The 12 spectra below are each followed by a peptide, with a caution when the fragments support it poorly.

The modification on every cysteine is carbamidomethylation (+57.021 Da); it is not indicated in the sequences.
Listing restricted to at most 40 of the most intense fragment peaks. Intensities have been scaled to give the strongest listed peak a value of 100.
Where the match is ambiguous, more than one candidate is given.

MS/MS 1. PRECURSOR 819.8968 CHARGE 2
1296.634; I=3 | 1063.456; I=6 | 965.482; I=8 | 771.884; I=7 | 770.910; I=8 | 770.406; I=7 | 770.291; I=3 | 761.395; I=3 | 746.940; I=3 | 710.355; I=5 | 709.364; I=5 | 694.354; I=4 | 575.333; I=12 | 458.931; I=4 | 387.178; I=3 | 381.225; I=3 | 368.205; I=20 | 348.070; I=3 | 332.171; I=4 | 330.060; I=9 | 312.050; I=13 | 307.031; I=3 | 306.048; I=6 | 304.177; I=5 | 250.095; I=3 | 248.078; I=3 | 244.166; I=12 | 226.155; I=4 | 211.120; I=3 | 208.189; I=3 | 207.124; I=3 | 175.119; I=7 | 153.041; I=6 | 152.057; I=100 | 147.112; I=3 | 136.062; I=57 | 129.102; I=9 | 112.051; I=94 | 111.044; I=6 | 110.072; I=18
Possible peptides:
- ARAS(ph)PAGTAAEPPHPK with an M+1 precursor - likely
- ARASPAGT(ph)AAEPPHPK with an M+1 precursor - long shot
These differ only in where the modification sits.
Source protein: Mitochondrial division protein 1 (NCU03244, Q7SCM7)
Residues: 4-19
Identified fragments (top candidate):
- Imm-H, 110.07
- y1-H2O, 129.10
- y1, 147.11
- b2-NH3, 211.12
- y2-H2O, 226.16
- y2, 244.17
- internal PPH, 332.17
- b4-H3PO4, 368.21
- y3, 381.23
- y5, 575.33
- b8-H3PO4, 694.35
- prec-H3PO4++, 770.41
- prec-H3PO4++ M+1, 770.91
- b11-H3PO4, 965.48
- b11, 1063.46
- b14-H3PO4, 1296.63

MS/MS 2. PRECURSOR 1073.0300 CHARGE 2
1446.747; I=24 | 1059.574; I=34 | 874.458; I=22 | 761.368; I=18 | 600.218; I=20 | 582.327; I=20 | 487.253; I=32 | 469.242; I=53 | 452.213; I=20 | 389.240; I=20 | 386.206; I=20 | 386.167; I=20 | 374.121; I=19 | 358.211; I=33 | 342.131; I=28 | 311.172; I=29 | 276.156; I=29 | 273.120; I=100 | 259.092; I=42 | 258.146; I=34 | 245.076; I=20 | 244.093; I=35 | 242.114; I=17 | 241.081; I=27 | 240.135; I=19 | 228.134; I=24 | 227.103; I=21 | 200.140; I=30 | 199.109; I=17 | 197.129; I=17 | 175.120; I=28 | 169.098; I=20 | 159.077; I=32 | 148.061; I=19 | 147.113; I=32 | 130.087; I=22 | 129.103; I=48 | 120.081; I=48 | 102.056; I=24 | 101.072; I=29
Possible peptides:
- SANITISNSVGKLS(ph)SSEIEK with an M+1 precursor - long shot
- SANITISNSVGKLSS(ph)SEIEK with an M+1 precursor - long shot
- SANITISNSVGKLSSS(ph)EIEK with an M+1 precursor - long shot
These differ only in where the modification sits.
Source protein: non-chaperonin molecular chaperone ATPase (hsp70-2, Q7RW06)
Residues: 474-493
Identified fragments (top candidate):
- Imm-E, 102.06
- y1-H2O, 129.10
- y1-NH3, 130.09
- y1, 147.11
- b2, 159.08
- internal NI-CO, 200.14
- internal NI, 228.13
- y2-H2O, 258.15
- b3, 273.12
- y2, 276.16
- a4, 358.21
- b4, 386.21
- y3, 389.24
- b5-H2O, 469.24
- b5, 487.25
- b6-H2O, 582.33
- y7-H3PO4, 761.37
- y8-H3PO4, 874.46
- y10-H3PO4, 1059.57
- y14-H3PO4, 1446.75

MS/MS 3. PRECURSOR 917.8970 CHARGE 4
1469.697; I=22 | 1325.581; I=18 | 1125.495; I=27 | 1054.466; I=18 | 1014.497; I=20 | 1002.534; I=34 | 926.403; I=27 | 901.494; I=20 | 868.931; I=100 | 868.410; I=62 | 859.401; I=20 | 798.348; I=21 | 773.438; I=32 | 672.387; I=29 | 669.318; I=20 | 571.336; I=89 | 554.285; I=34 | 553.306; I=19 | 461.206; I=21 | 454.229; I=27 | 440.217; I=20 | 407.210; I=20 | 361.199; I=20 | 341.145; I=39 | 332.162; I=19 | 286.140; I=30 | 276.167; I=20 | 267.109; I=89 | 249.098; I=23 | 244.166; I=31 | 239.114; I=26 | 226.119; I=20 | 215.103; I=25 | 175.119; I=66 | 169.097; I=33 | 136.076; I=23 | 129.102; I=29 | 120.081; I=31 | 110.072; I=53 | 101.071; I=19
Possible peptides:
- QGS(ph)TTNLQGAAGNSTDTPTTCTNCFTQTTPLWR with an M+1 precursor - long shot
- QGSTTNLQGAAGNSTDT(ph)PTTCTNCFTQTTPLWR with an M+1 precursor - long shot
- QGSTTNLQGAAGNS(ph)TDTPTTCTN(deam)CFTQTTPLWR - long shot
- QGSTT(ph)NLQGAAGNSTDTPTTCTNCFTQTTPLWR with an M+1 precursor - long shot
Identified fragments (top candidate):
- a1, 101.07
- Imm-F, 120.08
- y1, 175.12
- y2, 361.20
- y4, 571.34
- y5, 672.39
- y6, 773.44
- y7, 901.49
- y8, 1002.53

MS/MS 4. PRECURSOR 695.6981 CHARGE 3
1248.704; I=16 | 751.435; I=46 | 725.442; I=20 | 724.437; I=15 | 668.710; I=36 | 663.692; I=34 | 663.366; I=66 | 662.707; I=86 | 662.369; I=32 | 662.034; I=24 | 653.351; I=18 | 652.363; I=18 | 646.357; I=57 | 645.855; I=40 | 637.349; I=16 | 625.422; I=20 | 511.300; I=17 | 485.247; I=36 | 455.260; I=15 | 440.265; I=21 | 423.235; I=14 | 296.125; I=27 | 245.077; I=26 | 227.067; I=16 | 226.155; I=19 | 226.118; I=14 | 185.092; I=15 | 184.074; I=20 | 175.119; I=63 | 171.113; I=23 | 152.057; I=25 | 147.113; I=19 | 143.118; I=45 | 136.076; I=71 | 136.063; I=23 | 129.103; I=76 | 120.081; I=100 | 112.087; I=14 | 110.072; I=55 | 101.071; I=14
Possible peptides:
- SATRS(ph)PRPGSLAQAIAPPAR with an M+1 precursor - very likely
Chemical formula: C85H147N30O29P
Source protein: Uncharacterized protein (NCU01491, Q1K4Q5)
Residues: 41-60
Identified fragments:
- Imm-Q, 101.07
- Imm-R-NH3, 112.09
- y1, 175.12
- y4-NH3, 423.24
- y4, 440.27
- b5-H3PO4, 485.25
- y5, 511.30
- prec-H3PO4+++, 662.71
- y15++, 751.44
- y13, 1248.70

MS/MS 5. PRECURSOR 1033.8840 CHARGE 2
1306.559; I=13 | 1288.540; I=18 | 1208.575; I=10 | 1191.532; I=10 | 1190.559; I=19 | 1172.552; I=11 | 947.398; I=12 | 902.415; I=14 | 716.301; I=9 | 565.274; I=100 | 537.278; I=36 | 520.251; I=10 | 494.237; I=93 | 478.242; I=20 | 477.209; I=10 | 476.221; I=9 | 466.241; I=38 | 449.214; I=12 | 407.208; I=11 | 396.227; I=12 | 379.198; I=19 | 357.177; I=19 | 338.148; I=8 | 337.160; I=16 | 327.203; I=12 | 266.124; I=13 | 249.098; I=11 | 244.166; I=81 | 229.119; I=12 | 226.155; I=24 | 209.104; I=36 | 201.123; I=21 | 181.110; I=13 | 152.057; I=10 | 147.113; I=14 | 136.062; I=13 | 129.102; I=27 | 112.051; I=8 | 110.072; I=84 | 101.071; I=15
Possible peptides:
- DIQHAPGS(ph)NPS(ph)SGFST(ph)PK - toss-up
- DIQHAPGS(ph)NPSS(ph)GFST(ph)PK - long shot
- DIQHAPGSNPS(ph)S(ph)GFST(ph)PK - long shot
- DIQHAPGS(ph)NPS(ph)SGFS(ph)TPK - long shot
These differ only in where the modification sits.
Identified fragments (top candidate):
- Imm-Q, 101.07
- Imm-H, 110.07
- y1-H2O, 129.10
- y1, 147.11
- internal HA-CO, 181.11
- a2, 201.12
- internal HA, 209.10
- y2-H2O, 226.16
- b2, 229.12
- y2, 244.17
- internal QH, 266.12
- y3-H3PO4, 327.20
- internal QHA, 337.16
- b3, 357.18
- a4, 466.24
- b4-H2O, 476.22
- b4-NH3, 477.21
- b4, 494.24
- a5, 537.28
- b5, 565.27
- y6, 716.30
- b9-H3PO4, 902.42

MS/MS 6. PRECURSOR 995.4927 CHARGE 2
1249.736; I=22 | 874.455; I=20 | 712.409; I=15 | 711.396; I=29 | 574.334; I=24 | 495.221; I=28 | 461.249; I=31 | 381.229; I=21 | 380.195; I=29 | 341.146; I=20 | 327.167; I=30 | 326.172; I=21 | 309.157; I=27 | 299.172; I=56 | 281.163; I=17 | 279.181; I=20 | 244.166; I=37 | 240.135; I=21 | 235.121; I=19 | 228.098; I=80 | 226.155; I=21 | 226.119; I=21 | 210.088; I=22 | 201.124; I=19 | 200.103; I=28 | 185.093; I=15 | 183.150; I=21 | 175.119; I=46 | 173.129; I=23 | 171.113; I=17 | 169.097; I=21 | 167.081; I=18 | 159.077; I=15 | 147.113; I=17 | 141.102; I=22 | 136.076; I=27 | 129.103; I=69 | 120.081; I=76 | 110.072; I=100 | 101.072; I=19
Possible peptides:
- S(ph)SAVADEPIDVLFALHPK with an M+1 precursor - likely
- SS(ph)AVADEPIDVLFALHPK with an M+1 precursor - long shot
These differ only in where the modification sits.
Source protein: DJ-1/PfpI domain-containing protein (NCU08330, Q7SA59)
Residues: 5-22
Identified fragments (top candidate):
- Imm-H, 110.07
- Imm-F, 120.08
- y1-H2O, 129.10
- y1, 147.11
- y2-H2O, 226.16
- b3-H3PO4, 228.10
- y2, 244.17
- internal PID, 326.17
- b4-H3PO4, 327.17
- y3, 381.23
- y6, 712.41
- y11, 1249.74

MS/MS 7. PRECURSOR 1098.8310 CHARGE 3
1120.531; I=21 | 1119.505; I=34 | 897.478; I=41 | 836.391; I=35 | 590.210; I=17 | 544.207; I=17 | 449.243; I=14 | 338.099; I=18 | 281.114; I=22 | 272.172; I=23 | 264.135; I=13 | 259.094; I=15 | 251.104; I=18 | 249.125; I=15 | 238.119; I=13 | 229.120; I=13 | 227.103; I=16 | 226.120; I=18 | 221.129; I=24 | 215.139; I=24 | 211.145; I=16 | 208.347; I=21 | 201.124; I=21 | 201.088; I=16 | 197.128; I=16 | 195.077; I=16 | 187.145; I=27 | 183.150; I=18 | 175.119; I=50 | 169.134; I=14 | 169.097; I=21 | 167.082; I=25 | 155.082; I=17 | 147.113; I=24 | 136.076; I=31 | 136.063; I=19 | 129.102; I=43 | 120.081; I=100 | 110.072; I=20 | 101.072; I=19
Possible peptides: no peptide assigned

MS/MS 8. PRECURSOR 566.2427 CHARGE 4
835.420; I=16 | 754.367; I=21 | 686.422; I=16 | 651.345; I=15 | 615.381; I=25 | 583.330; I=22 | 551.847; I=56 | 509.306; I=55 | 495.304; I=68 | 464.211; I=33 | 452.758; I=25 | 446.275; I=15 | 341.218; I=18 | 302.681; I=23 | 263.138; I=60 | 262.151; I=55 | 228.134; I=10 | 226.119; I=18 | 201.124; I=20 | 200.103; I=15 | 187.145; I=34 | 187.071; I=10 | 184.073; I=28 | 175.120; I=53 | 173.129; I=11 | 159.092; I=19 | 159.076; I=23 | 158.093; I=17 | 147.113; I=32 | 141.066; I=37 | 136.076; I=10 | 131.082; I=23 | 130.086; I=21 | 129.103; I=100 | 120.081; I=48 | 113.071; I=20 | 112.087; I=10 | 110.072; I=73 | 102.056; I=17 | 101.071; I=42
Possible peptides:
- GTQGDS(ph)EGEELKDHDHSALR with an M+1 precursor - likely
- GT(ph)QGDSEGEELKDHDHSALR with an M+1 precursor - long shot
These differ only in where the modification sits.
Source protein: Uncharacterized protein (NCU02898, Q7SHK6)
Residues: 81-100
Identified fragments (top candidate):
- Imm-Q, 101.07
- Imm-E, 102.06
- Imm-H, 110.07
- Imm-R-NH3, 112.09
- a2, 131.08
- b2-H2O, 141.07
- y1-NH3, 158.09
- b2, 159.08
- y1, 175.12
- y4, 446.28
- y5, 583.33
- y7, 835.42

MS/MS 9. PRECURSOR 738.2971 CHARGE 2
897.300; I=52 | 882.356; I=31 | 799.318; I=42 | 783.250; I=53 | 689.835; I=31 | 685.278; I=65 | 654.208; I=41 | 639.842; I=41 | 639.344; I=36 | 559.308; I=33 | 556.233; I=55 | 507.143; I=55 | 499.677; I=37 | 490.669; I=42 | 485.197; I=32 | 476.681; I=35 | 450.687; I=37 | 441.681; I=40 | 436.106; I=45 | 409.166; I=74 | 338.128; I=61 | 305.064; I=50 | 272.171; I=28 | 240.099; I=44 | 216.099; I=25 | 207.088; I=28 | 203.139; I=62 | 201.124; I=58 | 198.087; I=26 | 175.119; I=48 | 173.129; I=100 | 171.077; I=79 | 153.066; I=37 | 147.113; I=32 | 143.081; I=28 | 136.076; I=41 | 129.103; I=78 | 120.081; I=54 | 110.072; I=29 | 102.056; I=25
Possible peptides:
- S(ph)HMAFENTSTSIA - near certain
Chemical formula: C58H91N16O25PS
Precursor error: -0.2 ppm
Source protein: UTP--glucose-1-phosphate uridylyltransferase (NCU02797, Q7SEL5)
Residues: 32-44
Identified fragments:
- Imm-E, 102.06
- Imm-H, 110.07
- Imm-F, 120.08
- internal SI-CO, 173.13
- internal NT-H2O, 198.09
- internal SI, 201.12
- y2, 203.14
- b2-H3PO4, 207.09
- internal NT, 216.10
- b2, 305.06
- b3-H3PO4, 338.13
- b4-H3PO4, 409.17
- b3, 436.11
- b8-H3PO4++, 450.69
- b8-H2O++, 490.67
- b8++, 499.68
- b4, 507.14
- b5-H3PO4, 556.23
- b5, 654.21
- b6-H3PO4, 685.28
- b6, 783.25
- b7-H3PO4, 799.32
- b7, 897.30

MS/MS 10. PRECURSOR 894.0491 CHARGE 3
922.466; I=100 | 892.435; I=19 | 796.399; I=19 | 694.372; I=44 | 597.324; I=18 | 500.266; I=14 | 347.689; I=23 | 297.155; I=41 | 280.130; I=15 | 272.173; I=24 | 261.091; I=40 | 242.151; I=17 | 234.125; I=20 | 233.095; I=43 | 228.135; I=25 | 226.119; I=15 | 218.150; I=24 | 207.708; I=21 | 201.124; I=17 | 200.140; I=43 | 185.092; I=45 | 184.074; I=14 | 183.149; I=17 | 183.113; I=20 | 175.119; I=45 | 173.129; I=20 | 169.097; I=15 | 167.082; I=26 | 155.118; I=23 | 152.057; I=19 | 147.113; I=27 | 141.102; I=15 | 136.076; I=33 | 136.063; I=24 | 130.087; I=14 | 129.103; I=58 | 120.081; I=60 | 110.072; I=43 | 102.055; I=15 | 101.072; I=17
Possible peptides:
- EMINGS(ph)ENGYSDEHIPMPPPPMR with an M+2 precursor - long shot
- EMINGSENGYS(ph)DEHIPMPPPPMR with an M+2 precursor - long shot
- EMINGSENGY(ph)SDEHIPMPPPPMR with an M+2 precursor - long shot
- EMIN(deam)GSENGYS(ph)DEHIPMPPPPMR with an M+1 precursor - long shot
Source protein: Rho GTPase activator (NCU00196, U9W393)
Residues: 852-874
Identified fragments (top candidate):
- a1, 102.06
- Imm-H, 110.07
- Imm-Y, 136.08
- y1, 175.12
- a2, 233.10
- b2, 261.09
- y6++, 347.69
- y4, 500.27
- y5, 597.32
- y6, 694.37
- y8, 922.47

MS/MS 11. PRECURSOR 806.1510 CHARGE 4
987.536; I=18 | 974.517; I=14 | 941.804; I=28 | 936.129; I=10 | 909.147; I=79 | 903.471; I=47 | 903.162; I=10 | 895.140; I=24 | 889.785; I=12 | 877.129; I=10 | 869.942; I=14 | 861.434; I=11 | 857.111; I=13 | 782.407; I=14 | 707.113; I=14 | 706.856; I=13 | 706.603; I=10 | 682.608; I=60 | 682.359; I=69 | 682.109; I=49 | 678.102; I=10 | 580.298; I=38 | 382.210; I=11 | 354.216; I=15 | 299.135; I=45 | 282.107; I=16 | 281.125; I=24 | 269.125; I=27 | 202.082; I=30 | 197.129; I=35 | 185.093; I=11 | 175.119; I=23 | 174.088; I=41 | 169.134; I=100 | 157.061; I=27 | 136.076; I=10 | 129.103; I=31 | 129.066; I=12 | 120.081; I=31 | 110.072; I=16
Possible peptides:
- NSPVPGNIPVRPSS(ph)PGGSFRPGSFRPSSFR with an M+1 precursor - toss-up
- NSPVPGNIPVRPS(ph)SPGGSFRPGSFRPSSFR with an M+1 precursor - long shot
These differ only in where the modification sits.
Identified fragments (top candidate):
- Imm-F, 120.08
- a2, 174.09
- y1, 175.12
- b2, 202.08
- internal PGN, 269.13
- b3-H2O, 281.13
- b3-NH3, 282.11
- b3, 299.14
- internal PGNI, 382.21
- y16+++, 580.30
- y16-NH3++, 861.43
- y16++, 869.94
- y26+++, 941.80

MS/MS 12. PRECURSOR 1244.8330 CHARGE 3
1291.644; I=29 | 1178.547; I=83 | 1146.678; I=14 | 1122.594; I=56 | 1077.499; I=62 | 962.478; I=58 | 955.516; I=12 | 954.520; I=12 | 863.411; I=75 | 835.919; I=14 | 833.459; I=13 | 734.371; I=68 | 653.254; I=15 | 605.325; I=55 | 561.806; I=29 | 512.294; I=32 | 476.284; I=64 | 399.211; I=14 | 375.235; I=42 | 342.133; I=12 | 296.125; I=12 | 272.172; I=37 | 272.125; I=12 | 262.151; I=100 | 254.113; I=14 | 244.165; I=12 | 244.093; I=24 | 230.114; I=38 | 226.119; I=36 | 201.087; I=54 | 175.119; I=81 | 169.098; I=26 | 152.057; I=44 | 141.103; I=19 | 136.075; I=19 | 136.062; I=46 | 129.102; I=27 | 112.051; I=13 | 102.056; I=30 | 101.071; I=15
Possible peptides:
- EAAEGSGS(ph)PEDVDNDNENENNGDITDVEEETLSR with an M+2 precursor - toss-up
- EAAEGS(ph)GSPEDVDNDNENENNGDITDVEEETLSR with an M+2 precursor - long shot
- EAAEGSGS(ph)PEDVDNDNENENN(deam)GDITDVEEETLSR with an M+1 precursor - long shot
Identified fragments (top candidate):
- a1, 102.06
- y1, 175.12
- b2, 201.09
- internal NE, 244.09
- b3-H2O, 254.11
- y2, 262.15
- b3, 272.13
- y3, 375.24
- y4, 476.28
- y5, 605.33
- y6, 734.37
- y7, 863.41
- y8, 962.48
- y9, 1077.50
- y10, 1178.55
- y11, 1291.64

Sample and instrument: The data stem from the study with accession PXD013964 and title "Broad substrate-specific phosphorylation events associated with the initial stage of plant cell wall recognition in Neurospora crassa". The origin of the sample is Neurospora crassa. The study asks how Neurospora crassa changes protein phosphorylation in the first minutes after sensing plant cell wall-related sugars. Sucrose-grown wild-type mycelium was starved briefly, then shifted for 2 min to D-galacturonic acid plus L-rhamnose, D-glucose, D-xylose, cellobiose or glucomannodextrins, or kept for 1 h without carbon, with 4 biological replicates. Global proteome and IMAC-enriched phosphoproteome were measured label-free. Proteins were proteolysed with trypsin. Acquisition instrument: Q Exactive.